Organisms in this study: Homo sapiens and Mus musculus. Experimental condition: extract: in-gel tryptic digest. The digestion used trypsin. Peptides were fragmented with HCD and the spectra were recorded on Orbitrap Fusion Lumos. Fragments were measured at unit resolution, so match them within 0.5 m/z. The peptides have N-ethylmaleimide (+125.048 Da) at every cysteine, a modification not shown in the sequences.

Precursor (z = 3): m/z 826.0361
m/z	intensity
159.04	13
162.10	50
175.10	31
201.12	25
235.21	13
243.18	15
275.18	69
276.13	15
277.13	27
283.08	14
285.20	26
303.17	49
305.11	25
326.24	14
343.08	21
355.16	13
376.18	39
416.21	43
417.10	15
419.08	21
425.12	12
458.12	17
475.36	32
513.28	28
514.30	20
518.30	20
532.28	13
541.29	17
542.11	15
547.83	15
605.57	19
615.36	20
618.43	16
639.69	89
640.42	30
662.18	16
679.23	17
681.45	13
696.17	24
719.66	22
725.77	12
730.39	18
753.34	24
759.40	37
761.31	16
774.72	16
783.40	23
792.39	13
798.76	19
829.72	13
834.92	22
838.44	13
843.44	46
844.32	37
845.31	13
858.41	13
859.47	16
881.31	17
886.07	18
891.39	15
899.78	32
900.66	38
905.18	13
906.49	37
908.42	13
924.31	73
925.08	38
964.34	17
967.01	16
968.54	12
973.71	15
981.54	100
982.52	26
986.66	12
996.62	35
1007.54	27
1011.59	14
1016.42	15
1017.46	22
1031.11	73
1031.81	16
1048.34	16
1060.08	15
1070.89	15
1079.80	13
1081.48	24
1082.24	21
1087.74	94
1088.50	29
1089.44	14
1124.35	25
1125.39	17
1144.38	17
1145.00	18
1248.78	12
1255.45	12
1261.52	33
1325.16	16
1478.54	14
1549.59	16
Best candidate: [Acetyl]-FLLVYLHGDDHQDSDEFCR (likely, 80%) or other (long shot, 20%)
Precursor neutral mass: 2475.086 Da
Fragment assignments: 175.10 = y1, 679.23 = y4, 881.31 = y6, 1124.35 = y8, 1261.52 = y9, 774.72 = y12^2, 843.44 = y13^2, 981.54 = y15^2, 1031.11 = y16^2, 1087.74 = y17^2, 303.17 = b2, 416.21 = b3, 285.20 = b2-H2O, 162.10 = a1, 275.18 = a2, 899.78 = y14^2 or b15^2, 417.10 = b3+i, 1125.39 = y8+i